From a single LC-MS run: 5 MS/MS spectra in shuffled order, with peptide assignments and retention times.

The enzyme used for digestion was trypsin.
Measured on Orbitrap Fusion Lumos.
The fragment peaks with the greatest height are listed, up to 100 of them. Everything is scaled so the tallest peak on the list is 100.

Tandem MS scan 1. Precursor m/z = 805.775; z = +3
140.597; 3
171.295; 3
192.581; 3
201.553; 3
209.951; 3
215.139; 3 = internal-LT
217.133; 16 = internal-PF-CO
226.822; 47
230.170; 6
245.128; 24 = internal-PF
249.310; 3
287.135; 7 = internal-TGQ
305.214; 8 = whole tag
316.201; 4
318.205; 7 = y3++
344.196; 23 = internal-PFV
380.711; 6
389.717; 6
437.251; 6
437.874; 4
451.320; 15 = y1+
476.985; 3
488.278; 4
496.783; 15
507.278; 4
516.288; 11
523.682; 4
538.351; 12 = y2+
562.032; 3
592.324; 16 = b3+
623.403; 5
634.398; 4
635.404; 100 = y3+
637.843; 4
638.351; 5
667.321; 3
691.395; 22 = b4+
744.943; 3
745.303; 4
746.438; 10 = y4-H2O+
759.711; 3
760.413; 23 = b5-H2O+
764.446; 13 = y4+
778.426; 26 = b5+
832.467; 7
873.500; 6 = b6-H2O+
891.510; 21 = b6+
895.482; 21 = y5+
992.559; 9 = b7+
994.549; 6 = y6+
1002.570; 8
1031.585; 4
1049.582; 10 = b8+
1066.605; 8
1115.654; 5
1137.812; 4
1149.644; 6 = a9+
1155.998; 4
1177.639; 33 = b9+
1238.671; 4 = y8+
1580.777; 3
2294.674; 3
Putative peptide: (tmtpro)-TGEVSLTGQPFVMEPSK(tmtpro) [confident]
Eluted at 76.3 min

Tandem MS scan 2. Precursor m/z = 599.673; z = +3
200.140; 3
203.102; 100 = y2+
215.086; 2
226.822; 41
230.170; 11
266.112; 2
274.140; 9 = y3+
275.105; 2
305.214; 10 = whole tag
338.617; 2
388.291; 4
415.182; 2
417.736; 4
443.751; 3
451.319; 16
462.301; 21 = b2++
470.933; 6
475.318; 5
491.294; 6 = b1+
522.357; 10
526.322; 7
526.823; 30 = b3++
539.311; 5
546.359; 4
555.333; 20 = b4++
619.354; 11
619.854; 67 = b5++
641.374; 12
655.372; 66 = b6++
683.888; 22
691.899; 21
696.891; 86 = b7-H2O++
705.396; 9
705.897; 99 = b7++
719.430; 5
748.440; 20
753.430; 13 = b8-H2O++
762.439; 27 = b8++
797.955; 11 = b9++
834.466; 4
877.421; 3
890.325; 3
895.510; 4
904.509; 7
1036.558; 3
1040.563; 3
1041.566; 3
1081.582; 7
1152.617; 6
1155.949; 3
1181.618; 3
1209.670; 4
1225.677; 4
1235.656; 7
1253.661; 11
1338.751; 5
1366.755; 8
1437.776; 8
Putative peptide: (tmtpro)-WK(tmtpro)EGEATLAPS [confident]
Eluted at 62.2 min

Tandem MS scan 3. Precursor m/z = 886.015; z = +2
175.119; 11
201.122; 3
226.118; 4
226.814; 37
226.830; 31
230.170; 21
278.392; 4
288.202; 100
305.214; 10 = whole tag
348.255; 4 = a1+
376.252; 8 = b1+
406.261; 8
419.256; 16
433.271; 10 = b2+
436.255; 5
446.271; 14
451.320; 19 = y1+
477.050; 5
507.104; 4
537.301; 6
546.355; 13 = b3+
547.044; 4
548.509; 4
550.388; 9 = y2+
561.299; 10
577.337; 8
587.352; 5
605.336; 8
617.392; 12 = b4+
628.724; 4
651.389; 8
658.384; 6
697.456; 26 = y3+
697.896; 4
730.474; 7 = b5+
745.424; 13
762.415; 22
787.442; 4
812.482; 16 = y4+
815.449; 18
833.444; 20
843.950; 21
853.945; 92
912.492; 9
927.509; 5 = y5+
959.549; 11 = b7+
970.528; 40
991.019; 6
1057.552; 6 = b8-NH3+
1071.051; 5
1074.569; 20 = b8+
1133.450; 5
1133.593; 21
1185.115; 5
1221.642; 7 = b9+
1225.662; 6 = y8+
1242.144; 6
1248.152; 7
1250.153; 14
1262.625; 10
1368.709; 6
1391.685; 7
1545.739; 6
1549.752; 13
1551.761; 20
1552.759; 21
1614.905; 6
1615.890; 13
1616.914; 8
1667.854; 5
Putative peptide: (tmtpro)-AGIALNDN(deam)FVK(tmtpro) [confident]
Eluted at 72.7 min

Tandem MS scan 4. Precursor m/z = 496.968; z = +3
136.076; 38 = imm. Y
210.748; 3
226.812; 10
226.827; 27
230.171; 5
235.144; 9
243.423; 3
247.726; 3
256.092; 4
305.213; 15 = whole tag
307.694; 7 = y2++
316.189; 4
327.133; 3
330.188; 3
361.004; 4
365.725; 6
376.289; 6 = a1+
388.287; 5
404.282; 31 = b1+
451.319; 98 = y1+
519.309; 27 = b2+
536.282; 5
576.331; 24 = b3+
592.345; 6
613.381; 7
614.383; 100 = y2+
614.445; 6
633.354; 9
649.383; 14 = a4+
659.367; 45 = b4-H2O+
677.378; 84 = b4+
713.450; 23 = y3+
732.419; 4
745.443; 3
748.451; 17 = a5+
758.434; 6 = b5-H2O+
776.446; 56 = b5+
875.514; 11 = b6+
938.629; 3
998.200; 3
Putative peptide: (tmtpro)-VN(deam)GTVVYK(tmtpro) [confident]
Eluted at 56.9 min

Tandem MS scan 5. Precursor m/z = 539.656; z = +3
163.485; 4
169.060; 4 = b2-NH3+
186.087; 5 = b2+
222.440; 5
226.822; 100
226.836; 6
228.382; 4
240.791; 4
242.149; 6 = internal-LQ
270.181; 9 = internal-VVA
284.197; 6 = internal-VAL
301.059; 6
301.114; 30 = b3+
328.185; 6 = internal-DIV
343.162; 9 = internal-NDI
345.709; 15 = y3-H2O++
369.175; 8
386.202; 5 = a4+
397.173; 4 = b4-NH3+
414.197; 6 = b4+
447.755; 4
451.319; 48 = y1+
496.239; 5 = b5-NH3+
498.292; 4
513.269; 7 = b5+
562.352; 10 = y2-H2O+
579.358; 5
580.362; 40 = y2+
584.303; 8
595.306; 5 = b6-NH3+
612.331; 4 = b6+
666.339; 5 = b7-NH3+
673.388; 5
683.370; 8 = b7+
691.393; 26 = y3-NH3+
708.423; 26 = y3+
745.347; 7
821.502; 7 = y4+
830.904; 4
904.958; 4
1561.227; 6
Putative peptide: ANDIVVALLQEK(tmtpro) [confident]
Eluted at 84.9 min